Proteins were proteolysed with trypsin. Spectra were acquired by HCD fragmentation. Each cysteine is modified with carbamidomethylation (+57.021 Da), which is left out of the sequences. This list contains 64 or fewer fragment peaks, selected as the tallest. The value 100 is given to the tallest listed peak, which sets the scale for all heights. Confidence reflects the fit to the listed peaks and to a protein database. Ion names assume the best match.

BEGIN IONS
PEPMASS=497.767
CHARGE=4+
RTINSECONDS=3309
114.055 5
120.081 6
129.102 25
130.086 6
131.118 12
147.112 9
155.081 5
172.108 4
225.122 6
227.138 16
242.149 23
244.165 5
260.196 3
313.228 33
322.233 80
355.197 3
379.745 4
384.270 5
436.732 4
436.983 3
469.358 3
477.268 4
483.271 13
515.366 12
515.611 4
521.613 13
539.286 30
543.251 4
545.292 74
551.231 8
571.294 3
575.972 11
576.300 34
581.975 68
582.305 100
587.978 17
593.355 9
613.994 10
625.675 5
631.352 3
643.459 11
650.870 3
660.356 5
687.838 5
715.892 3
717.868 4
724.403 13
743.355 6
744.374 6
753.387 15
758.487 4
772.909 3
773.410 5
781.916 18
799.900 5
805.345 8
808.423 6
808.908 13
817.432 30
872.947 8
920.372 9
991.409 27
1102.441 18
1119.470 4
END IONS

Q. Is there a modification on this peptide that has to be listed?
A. Yes, modified as follows: acetylation on the N-terminus.

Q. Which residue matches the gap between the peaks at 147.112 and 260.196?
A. The spacing comes out at 113.084. That corresponds to leucine or isoleucine (L/I), residue mass 113.084.

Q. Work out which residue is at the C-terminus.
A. Lysine [K].

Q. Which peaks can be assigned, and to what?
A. 147.11 = y1 +K, 260.20 = y2 +L, 643.46 = y5 +VRK, 322.23 = y5^2, 758.49 = y6 +D, 379.75 = y6^2, 593.36 = y10^2, 650.87 = y11^2 +D, 724.40 = y12^2 +F, 483.27 = y12^3, 781.92 = y13^2 +D, 521.61 = y13^3, 817.43 = y14^2 +A, 545.29 = y14^3, 587.98 = y15^3 +Q, 625.68 = y16^3 +L, 114.06 = b1 +[Acetyl]-A, 227.14 = b2 +L, 355.20 = b3 +Q, 129.10 = y1-18, 130.09 = y1-17, 715.89 = y12-17^2, 772.91 = y13-18^2, 773.41 = y13-17^2, 808.42 = y14-18^2, 872.95 = y15-17^2, 242.15 = int(LQ), 384.27 = int(VRK), 120.08 = F immonium

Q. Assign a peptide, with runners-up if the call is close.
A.
* [Acetyl]-ALQADFDRAAEDVRKLK | near certain, 99%

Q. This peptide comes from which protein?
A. Acyl-CoA-binding domain-containing protein 7 (ACBD7, Q8N6N7), residues 2 to 18.

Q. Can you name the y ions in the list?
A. y1, y2, y5, y6, y10, y11, y12, y13, y14, y15 and y16.